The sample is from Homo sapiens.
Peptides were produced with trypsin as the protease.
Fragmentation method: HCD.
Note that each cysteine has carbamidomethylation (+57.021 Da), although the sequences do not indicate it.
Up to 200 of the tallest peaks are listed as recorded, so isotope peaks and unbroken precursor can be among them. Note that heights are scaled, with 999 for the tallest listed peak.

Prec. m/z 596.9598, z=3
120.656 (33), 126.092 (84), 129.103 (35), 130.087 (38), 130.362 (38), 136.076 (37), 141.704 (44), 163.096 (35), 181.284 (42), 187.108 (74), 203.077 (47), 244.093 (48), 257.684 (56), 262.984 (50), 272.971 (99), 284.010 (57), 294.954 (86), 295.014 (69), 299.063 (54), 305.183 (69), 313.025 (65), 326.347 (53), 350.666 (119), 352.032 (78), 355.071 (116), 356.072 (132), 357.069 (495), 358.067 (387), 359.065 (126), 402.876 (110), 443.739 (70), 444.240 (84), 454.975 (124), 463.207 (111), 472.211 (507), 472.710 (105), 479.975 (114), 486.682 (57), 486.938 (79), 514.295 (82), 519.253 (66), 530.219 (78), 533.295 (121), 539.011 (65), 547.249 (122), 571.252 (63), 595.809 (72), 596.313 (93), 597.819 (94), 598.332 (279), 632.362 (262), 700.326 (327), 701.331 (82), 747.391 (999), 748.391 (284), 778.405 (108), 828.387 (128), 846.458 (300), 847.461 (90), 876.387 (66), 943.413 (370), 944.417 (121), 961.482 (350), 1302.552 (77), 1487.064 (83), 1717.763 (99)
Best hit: [Acetyl]-DREEKQDVDVDLSAK (leaning) or DREEK[Acetyl]QDVDVDLSAK (doubtful)
Too few site-determining ions to place the modification firmly.
Protein: Protocadherin alpha-3 (PCDHA3, Q9Y5H8)
Position in protein: 784-798
Protein's organism: Homo sapiens
Annotated peaks (best match): 129.103 y1-H2O, 130.087 y1-NH3, 244.093 QD internal, 305.183 y3, 350.666 b5^2, 463.207 b7-H2O^2, 472.211 b7^2, 472.710 b7^2 iso1, 533.295 y5, 632.362 y6, 700.326 b5, 701.331 b5 iso1, 747.391 y7, 748.391 y7 iso1, 828.387 b6, 846.458 y8, 847.461 y8 iso1, 943.413 b7, 944.417 b7 iso1, 961.482 y9